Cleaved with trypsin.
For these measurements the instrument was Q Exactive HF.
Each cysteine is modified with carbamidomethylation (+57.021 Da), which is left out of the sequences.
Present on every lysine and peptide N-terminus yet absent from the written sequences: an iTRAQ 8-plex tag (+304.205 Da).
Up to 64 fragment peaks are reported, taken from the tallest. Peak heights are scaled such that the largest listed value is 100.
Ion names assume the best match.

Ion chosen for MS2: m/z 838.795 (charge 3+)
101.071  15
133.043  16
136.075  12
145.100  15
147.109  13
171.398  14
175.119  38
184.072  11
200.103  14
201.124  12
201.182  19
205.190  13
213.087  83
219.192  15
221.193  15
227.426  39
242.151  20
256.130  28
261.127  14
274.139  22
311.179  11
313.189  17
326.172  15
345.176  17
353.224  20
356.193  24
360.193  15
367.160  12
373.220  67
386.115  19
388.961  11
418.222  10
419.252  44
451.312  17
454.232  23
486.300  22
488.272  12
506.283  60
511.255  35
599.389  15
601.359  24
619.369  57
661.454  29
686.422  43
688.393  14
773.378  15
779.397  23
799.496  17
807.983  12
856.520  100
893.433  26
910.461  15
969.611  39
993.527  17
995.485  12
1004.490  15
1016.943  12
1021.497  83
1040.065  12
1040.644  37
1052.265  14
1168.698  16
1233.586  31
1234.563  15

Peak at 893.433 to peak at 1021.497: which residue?
The gap is 128.064, which matches glutamine (Q), residue mass 128.059.

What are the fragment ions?
y1 +R (175.119), y3 +PT (373.220), y4 +I (486.300), y5 +I (599.389), y6 +S (686.422), y7 +L (799.496), y8 +G (856.520), y9 +I (969.611), y10 +A (1040.644), y11 +Q (1168.698), b1 +N (419.252), b2 +S (506.283), b3 +I (619.369), b4 +C (779.397), b5 +N (893.433), b6 +Q (1021.497), b8 +PD (1233.586), y3-NH3 (356.193), b2-H2O (488.272), b3-H2O (601.359), b6-NH3 (1004.490), internal QA (200.103), internal SI (201.124), internal PD (213.087), internal PDL (326.172), immonium Q (101.071), immonium C(cam) (133.043)

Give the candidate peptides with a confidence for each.
NSICNQPDLQAIGLSIIPTR, probability 99%

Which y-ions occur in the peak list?
y1, y3, y4, y5, y6, y7, y8, y9, y10 and y11.

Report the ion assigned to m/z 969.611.
You are looking at y9 at m/z 969.611, which corresponds to the last 9 residues (IGLSIIPTR), charge 1+.